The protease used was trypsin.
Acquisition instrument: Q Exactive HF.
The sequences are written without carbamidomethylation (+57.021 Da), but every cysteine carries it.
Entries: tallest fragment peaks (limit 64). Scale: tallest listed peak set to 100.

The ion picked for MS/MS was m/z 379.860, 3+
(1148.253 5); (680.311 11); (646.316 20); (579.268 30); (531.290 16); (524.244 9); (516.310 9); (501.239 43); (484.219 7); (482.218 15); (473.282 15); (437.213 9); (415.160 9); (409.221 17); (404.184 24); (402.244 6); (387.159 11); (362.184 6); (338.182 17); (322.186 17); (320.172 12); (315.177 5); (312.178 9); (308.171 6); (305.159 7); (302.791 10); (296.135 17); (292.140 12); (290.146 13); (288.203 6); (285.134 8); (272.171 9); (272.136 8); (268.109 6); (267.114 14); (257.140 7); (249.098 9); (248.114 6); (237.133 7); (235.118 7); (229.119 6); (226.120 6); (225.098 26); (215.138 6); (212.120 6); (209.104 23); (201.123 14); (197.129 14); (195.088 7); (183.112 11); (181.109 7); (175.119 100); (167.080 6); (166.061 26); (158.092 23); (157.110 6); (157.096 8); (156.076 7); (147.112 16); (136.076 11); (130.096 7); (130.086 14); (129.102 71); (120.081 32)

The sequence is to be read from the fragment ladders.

Precursor m/z = 379.860, charge = 3+, neutral mass = 1136.558 Da.

Take water plus a proton (19.018) as the start and read the y series from the C-terminus:
y1 175.119: +156.101 = R
y2 290.146: +115.027 = D
y3 404.184: +114.038 = N
y4 501.239: +97.055 = P
Subtract the last y ion from the whole peptide (MH+): 636.33 = an unresolved gap

The b ladder begins at 1.007 (a proton) and is read from the N-terminus:
b2 201.123: +200.116 = perhaps L/I + S, or T + V (order unknown)
b3 338.182: +137.059 = H
b4 409.221: +71.039 = A

Across the two ladders, b 409.221 to the complement of y 501.239: 228.11 = perhaps D + L/I, or E + V, or M + P (order unknown)

So far the sequence reads [200.116]HA[228.11]PNDR, with masses in place of the unread parts.

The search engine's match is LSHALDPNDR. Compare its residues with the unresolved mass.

LS accounts for the 200.116 gap (calc. 200.116).
LD accounts for the 228.11 gap (calc. 228.111).
The whole peptide comes to 1136.557 Da, against 1136.558 measured.

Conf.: secure
Peak annotations: [(157.110, "y1-H2O"), (158.092, "y1-NH3"), (175.119, "y1"), (183.112, "b2-H2O"), (201.123, "b2"), (272.136, "y2-H2O"), (290.146, "y2"), (296.135, "int(SHA)"), (320.172, "b3-H2O"), (322.186, "int(HAL)"), (338.182, "b3"), (387.159, "y3-NH3"), (404.184, "y3"), (409.221, "b4"), (437.213, "int(HALD)"), (484.219, "y4-NH3"), (501.239, "y4")]